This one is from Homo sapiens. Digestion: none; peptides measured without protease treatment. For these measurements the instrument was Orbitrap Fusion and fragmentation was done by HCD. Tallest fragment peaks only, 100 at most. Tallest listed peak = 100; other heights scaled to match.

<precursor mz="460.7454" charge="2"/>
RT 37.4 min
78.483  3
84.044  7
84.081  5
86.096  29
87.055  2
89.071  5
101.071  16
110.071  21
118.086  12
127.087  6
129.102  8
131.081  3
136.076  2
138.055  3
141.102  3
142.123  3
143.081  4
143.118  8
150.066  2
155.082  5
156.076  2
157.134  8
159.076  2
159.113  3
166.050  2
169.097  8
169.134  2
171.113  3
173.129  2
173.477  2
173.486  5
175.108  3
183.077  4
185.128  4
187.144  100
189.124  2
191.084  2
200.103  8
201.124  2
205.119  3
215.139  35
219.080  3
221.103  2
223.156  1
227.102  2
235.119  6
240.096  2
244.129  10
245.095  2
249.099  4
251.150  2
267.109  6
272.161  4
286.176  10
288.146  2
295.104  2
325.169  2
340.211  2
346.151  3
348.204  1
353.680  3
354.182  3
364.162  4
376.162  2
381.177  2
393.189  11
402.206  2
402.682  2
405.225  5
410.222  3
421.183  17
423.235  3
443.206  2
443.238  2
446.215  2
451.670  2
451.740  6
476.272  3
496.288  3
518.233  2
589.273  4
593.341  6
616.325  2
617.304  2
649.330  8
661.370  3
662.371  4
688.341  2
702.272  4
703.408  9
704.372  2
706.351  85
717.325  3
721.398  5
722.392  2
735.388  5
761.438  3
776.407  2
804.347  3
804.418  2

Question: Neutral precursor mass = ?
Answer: Take the m/z, subtract 1.00728, multiply what remains by 2, and you get 919.476 Da.

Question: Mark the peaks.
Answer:
y1 118.086
y2 189.124
y3 286.176
y4 423.235
y6 649.330
y6++ 325.169
y7 706.351
y7++ 353.680
y8++ 410.222
b2 215.139
b3 272.161
b8++ 402.206
y2-H2O 171.113
y4-H2O 405.225
y7-H2O 688.341
b6-H2O 617.304
a2 187.144
p-H2O++ 451.740
GP-CO internal 127.087
PA-CO internal 141.102
GP internal 155.082
PA internal 169.097
PE internal 227.102
HP internal 235.119
EH-H2O internal 249.099
EH internal 267.109
PEH-H2O internal 346.151
PEH internal 364.162
GPEH internal 421.183
Imm-E-H2O 84.044
Imm-L/I 86.096
Imm-H 110.071

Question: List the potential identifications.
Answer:
- TLGPEHPAV, 99%

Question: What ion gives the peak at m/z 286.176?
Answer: Assignment for m/z 286.176: y3, i.e. the last 3 residues (PAV), charge 1+.

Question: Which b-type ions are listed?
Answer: b2, b3 and b8.

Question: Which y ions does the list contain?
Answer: y1, y2, y3, y4, y6, y7 and y8.

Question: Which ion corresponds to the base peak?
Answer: Identity of m/z 187.144: a2 - the first 2 residues (TL), charge 1+, minus CO.